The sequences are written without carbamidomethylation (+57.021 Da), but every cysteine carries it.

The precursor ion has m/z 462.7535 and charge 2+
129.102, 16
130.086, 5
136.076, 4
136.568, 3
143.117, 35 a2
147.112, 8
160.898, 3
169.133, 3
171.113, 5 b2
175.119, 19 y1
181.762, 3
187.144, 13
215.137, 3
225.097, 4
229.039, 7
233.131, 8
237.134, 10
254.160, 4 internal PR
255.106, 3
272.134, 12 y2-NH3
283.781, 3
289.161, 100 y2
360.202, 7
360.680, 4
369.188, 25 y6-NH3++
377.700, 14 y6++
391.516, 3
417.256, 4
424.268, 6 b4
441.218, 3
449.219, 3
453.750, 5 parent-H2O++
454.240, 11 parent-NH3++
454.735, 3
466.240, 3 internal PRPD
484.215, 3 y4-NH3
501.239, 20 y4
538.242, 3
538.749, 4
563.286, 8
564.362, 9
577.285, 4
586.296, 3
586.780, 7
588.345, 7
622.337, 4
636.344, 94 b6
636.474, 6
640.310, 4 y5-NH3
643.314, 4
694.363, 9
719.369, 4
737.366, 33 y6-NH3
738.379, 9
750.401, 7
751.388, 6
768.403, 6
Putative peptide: GLPRPDNR
Estimated confidence: 0.95
Modified residues: none
Elemental formula: C38H65N15O12
Mass error: -1.4 ppm
Intensity explained: 64%
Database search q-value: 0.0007
From protein: YLP motif-containing protein 1 (YLPM1, P49750)
Location: 999-1006
Organism: Homo sapiens
Order taken from the database: G1-L2, P3-R4, P5-D6

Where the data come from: The sample was prepared from Homo sapiens. Sample conditions: material: frontal cortex; clinical group: Alzheimer's disease. For digestion, trypsin was used. Fragment spectra were generated by HCD and measured on Orbitrap Eclipse.